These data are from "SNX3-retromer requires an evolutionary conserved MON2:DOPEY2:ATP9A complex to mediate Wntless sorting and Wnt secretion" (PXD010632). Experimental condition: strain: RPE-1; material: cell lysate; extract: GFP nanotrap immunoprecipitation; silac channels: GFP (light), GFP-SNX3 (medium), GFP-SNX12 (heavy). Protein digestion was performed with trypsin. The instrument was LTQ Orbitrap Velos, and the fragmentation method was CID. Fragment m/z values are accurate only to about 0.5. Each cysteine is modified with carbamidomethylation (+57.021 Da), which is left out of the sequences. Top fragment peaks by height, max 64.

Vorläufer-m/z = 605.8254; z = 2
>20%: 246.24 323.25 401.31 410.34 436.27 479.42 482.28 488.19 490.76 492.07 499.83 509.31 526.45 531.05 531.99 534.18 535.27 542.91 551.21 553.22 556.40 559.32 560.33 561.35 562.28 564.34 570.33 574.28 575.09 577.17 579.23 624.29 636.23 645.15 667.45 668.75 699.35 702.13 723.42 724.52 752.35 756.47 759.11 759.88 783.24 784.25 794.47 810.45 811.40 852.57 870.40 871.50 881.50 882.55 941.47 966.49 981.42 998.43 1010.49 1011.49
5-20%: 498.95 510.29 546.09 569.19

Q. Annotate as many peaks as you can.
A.
- y(3) +APK[Label:13C(6)15N(2)], 323.25
- y(4) +S, 410.34
- y(5) +V, 509.31
- y(6) +D, 624.29
- y(7) +V, 723.42
- y(8) +S, 810.45
- y(9) +A, 881.50
- y(10) +E, 1010.49
- b(4), 401.31
- b(5) +S, 488.19
- b(6)-H2O, 569.19
- b(9)-H2O, 870.40
- b(10)-H2O, 941.47
- y(7) isotope, 724.52
- y(8) isotope, 811.40
- b(9)-H2O isotope, 871.50
- y(9) isotope, 882.55
- y(10) isotope, 1011.49

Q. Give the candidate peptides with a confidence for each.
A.
1. SIEASVDVSAPK[Label:13C(6)15N(2)] (0.99)

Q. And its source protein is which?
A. Protein AHNAK2 (AHNAK2, Q8IVF2), residues 1181 to 1192.

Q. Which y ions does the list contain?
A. y3, y4, y5, y6, y7, y8, y9 and y10.

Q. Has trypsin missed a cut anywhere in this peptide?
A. The peptide contains none.